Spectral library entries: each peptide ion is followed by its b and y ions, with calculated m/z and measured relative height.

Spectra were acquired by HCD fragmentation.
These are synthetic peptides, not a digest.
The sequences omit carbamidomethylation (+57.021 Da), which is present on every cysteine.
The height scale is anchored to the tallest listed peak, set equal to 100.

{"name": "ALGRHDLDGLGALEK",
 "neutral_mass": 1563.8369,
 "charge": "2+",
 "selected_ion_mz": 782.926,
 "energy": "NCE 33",
 "mz_array": [147.113, 185.128, 242.150, 276.155, 389.239, 398.251, 439.728, 460.277, 468.238, 517.298, 524.780, 535.310, 553.291, 584.304, 588.810, 630.382, 645.352, 650.337, 687.404, 690.865, 709.873, 747.407, 763.421, 802.430, 878.448, 915.515, 935.469, 1030.542, 1048.553, 1105.575, 1167.600, 1176.612, 1289.696, 1418.739],
 "intensity_array": [28, 6, 7, 26, 22, 11, 3, 8, 19, 20, 16, 5, 100, 3, 78, 4, 18, 26, 28, 5, 22, 2, 8, 4, 51, 8, 10, 3, 13, 15, 6, 38, 19, 13],
 "annotation": ["y1", "b2", "b3", "y2", "y3", "b4", "b8 2+", "y4", "b9 2+", "y5", "b10 2+", "b5", "b11 2+", "y11 2+", "b12 2+", "y6", "b13 2+", "b6", "y7", "y13 2+", "b14 2+", "y14 2+", "b7", "y8", "b8", "y9", "b9", "y10", "b10", "b11", "y11", "b12", "b13", "b14"]}

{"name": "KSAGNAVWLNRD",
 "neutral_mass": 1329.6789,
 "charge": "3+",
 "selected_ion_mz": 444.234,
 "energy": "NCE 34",
 "mz_array": [134.045, 265.140, 287.171, 290.146, 352.180, 404.189, 458.236, 517.273, 529.273, 628.341, 703.352, 802.421, 814.421],
 "intensity_array": [2, 2, 2, 3, 2, 31, 18, 54, 58, 15, 100, 3, 2],
 "annotation": ["y1", "b6 2+", "b3", "y2", "y5 2+", "y3", "b5", "y4", "b6", "b7", "y5", "y6", "b8"]}

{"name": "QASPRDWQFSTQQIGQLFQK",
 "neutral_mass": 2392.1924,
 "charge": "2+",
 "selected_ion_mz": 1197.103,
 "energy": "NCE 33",
 "mz_array": [147.113, 200.103, 275.171, 287.135, 422.240, 535.324, 655.316, 663.382, 716.834, 720.404, 780.863, 833.488, 837.405, 841.395, 865.916, 929.945, 961.547, 969.454, 986.487, 1054.040, 1097.556, 1116.522, 1203.554, 1277.685, 1304.602, 1432.660, 1560.719, 1673.803],
 "intensity_array": [5, 7, 44, 5, 74, 49, 33, 12, 5, 100, 30, 30, 16, 14, 5, 19, 7, 33, 14, 23, 23, 30, 21, 16, 16, 26, 14, 16],
 "annotation": ["y1", "b2", "y2", "b3", "y3", "y4", "b6", "y5", "b12 2+", "y6", "b13 2+", "y7", "b14 2+", "b7", "b15 2+", "b16 2+", "y8", "b8", "b17 2+", "y17 2+", "y18 2+", "b9", "b10", "y11", "b11", "b12", "b13", "b14"]}

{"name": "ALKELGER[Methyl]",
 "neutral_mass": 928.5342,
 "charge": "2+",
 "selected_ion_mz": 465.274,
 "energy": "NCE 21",
 "mz_array": [185.128, 189.135, 313.223, 373.214, 375.199, 429.756, 442.266, 488.283, 555.350, 617.325, 745.420],
 "intensity_array": [9, 10, 9, 100, 18, 16, 13, 23, 10, 47, 29],
 "annotation": ["b2", "y1", "b3", "y6 2+", "y3", "y7 2+", "b4", "y4", "b5", "y5", "y6"]}

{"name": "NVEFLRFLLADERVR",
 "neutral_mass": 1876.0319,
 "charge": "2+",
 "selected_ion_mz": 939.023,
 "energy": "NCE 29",
 "mz_array": [430.288, 559.331, 759.415, 767.946, 802.433, 851.967, 1318.715],
 "intensity_array": [18, 100, 9, 27, 9, 36, 91],
 "annotation": ["y3", "y4", "b6", "y12 2+", "b13 2+", "b14 2+", "b11"]}

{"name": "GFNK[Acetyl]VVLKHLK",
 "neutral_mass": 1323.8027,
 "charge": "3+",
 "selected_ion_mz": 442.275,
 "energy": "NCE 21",
 "mz_array": [205.097, 369.255, 397.256, 418.789, 503.842, 560.864, 638.435, 737.503, 836.572],
 "intensity_array": [9, 1, 1, 2, 10, 100, 1, 2, 2],
 "annotation": ["b2", "y6 2+", "y3", "y7 2+", "y8 2+", "y9 2+", "y5", "y6", "y7"]}

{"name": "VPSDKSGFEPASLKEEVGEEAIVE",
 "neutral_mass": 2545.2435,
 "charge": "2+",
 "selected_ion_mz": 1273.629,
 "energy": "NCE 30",
 "mz_array": [197.128, 247.129, 284.160, 399.187, 527.282, 614.314, 671.336, 786.899, 818.404, 845.425, 851.420, 900.954, 947.447, 993.986, 1044.500, 1058.508, 1094.026, 1115.537, 1150.568, 1200.102, 1202.569, 1224.095, 1231.605, 1315.653, 1443.748, 1599.811, 1701.833],
 "intensity_array": [13, 10, 7, 21, 29, 17, 10, 4, 34, 4, 16, 16, 90, 19, 27, 30, 71, 17, 100, 46, 9, 7, 9, 17, 10, 13, 4],
 "annotation": ["b2", "y2", "b3", "b4", "b5", "b6", "b7", "b15 2+", "b8", "y8", "b16 2+", "b17 2+", "b9", "b19 2+", "b10", "b20 2+", "b21 2+", "b11", "b22 2+", "b23 2+", "b12", "y23 2+", "y11", "b13", "b14", "y15", "b16"]}

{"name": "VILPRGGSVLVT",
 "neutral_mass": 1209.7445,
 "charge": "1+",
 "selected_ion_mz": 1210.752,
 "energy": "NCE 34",
 "mz_array": [213.160, 579.398, 632.361, 636.419, 780.473, 879.541, 885.515, 992.625, 998.599, 1091.693],
 "intensity_array": [44, 67, 32, 11, 14, 14, 62, 46, 16, 100],
 "annotation": ["b2", "b5", "y7", "b6", "b8", "b9", "y9", "b10", "y10", "b11"]}

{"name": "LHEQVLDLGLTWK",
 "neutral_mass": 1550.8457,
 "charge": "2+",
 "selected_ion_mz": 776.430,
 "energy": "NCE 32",
 "mz_array": [147.113, 251.150, 333.192, 380.193, 434.240, 508.251, 547.324, 604.345, 607.320, 610.338, 703.377, 717.429, 719.888, 720.404, 832.456, 835.431, 945.540, 948.515, 1005.536, 1044.609, 1118.620, 1172.667, 1219.668, 1301.710],
 "intensity_array": [13, 100, 24, 39, 20, 15, 6, 16, 15, 1, 1, 23, 30, 33, 13, 10, 17, 5, 10, 12, 3, 13, 3, 31],
 "annotation": ["y1", "b2", "y2", "b3", "y3", "b4", "y4", "y5", "b5", "b11 2+", "b12 2+", "y6", "y12 2+", "b6", "y7", "b7", "y8", "b8", "b9", "y9", "b10", "y10", "b11", "y11"]}

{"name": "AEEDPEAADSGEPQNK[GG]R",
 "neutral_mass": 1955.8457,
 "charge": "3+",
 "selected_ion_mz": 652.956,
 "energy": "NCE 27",
 "mz_array": [175.119, 201.087, 330.130, 378.709, 417.257, 445.157, 471.741, 515.257, 531.300, 542.209, 572.771, 608.289, 643.808, 659.358, 671.252, 708.329, 742.289, 756.411, 756.856, 813.326, 814.369, 878.890, 885.454, 928.353, 942.475, 1029.507, 1072.406, 1144.534, 1201.449, 1215.571, 1286.608],
 "intensity_array": [3, 49, 7, 42, 2, 13, 1, 3, 7, 4, 3, 6, 10, 4, 3, 3, 5, 63, 100, 3, 18, 25, 4, 2, 10, 11, 2, 11, 2, 8, 4],
 "annotation": ["y1", "b2", "b3", "y5 2+", "y2", "b4", "y7 2+", "y8 2+", "y3", "b5", "y9 2+", "y10 2+", "y11 2+", "y4", "b6", "y12 2+", "b7", "y5", "y13 2+", "b8", "y14 2+", "y15 2+", "y6", "b9", "y7", "y8", "b11", "y9", "b12", "y10", "y11"]}

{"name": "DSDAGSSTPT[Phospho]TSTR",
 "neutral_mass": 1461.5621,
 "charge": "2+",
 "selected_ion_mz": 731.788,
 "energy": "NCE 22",
 "mz_array": [318.093, 389.130, 446.152, 533.184, 573.245, 620.216, 630.759, 721.263, 742.313, 843.361, 930.393, 1017.425, 1074.446, 1145.483],
 "intensity_array": [23, 29, 17, 31, 20, 13, 14, 27, 100, 48, 47, 26, 48, 8],
 "annotation": ["b3", "b4", "b5", "b6", "y11 2+", "b7", "y12 2+", "b8", "y6", "y7", "y8", "y9", "y10", "y11"]}

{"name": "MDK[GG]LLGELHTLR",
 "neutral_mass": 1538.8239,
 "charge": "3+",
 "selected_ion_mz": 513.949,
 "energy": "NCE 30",
 "mz_array": [175.119, 247.075, 263.658, 288.203, 320.200, 384.722, 389.251, 413.233, 469.775, 489.213, 526.310, 576.297, 602.297, 639.394, 647.385, 704.899, 715.381, 768.436, 772.402, 825.458, 901.445, 938.542, 1014.529, 1051.626],
 "intensity_array": [18, 19, 29, 8, 24, 5, 42, 61, 63, 19, 100, 2, 13, 23, 32, 49, 8, 9, 2, 56, 9, 32, 3, 13],
 "annotation": ["y1", "b2", "y4 2+", "y2", "y5 2+", "y6 2+", "y3", "y7 2+", "y8 2+", "b3", "y4", "b9 2+", "b4", "y5", "y10 2+", "y11 2+", "b5", "y6", "b6", "y7", "b7", "y8", "b8", "y9"]}

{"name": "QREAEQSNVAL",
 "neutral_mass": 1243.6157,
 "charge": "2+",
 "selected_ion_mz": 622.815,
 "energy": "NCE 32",
 "mz_array": [132.102, 203.139, 285.167, 302.207, 307.648, 371.678, 414.210, 415.194, 472.215, 485.247, 521.749, 557.268, 614.289, 742.348, 829.380, 943.423, 1042.491, 1113.528],
 "intensity_array": [16, 34, 5, 3, 3, 25, 3, 14, 45, 8, 61, 3, 36, 29, 21, 100, 31, 8],
 "annotation": ["y1", "y2", "b2", "y3", "b5 2+", "b6 2+", "b3", "b7 2+", "b8 2+", "b4", "b9 2+", "b10 2+", "b5", "b6", "b7", "b8", "b9", "b10"]}

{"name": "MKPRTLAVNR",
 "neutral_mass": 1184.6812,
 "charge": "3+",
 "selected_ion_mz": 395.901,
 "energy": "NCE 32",
 "mz_array": [175.119, 289.162, 388.230, 415.254, 459.267, 463.780, 527.828, 572.352, 673.399],
 "intensity_array": [6, 1, 2, 2, 4, 100, 16, 2, 5],
 "annotation": ["y1", "y2", "y3", "y7 2+", "y4", "y8 2+", "y9 2+", "y5", "y6"]}